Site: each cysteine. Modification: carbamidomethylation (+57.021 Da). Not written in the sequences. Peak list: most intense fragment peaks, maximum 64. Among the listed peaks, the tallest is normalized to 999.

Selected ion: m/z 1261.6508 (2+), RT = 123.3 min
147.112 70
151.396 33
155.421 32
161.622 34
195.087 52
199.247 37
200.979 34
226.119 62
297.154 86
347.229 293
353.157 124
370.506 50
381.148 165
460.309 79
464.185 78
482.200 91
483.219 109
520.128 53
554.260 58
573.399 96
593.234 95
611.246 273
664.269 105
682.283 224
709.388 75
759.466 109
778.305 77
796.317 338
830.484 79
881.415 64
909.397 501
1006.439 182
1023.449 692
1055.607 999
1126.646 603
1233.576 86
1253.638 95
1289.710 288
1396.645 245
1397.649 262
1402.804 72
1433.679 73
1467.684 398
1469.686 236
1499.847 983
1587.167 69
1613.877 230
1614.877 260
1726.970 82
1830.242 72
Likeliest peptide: ADGHTEANLNPLYAPQAGELLSLK
Chance of being right: 99%
Also possible: none
PTMs: none
Calculated monoisotopic mass: 2521.2813 Da
Backbone bonds with an ion: 17 of 23
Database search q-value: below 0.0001
From protein: oxoglutarate dehydrogenase (succinyl-transferring) (B9G79_05650, A0A1Z3N6K0)
Residues: 65-88
Species: Bdellovibrio bacteriovorus
Precursor neutral mass: 2521.287 Da
Order taken from the database: A1-H4, P15-Q16, G18-E19, S22-L23
Annotated peaks:
147.112 y1
195.087 int GH
226.119 int PQ
297.154 int APQ
347.229 y3
353.157 a4
381.148 b4
460.309 y4
464.185 b5-H2O
482.200 b5
483.219 int PQAGE
573.399 y5
593.234 b6-H2O
611.246 b6
664.269 b7-H2O
682.283 b7
759.466 y7
778.305 b8-H2O
796.317 b8
830.484 y8
881.415 a9
909.397 b9
1006.439 b10-NH3
1023.449 b10
1055.607 y10
1126.646 y11
1233.576 b12
1289.710 y12
1396.645 b13
1397.649 b13 M+1
1402.804 y13
1467.684 b14
1499.847 y14
1613.877 y15
1614.877 y15 M+1
1726.970 y16

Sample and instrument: Sample details: organism: Bdellovibrio bacteriovorus; material: cells; extract: whole cell extract; method: Q Exactive, HCD, 120 min gradient. For digestion, trypsin was used. Fragmentation = HCD.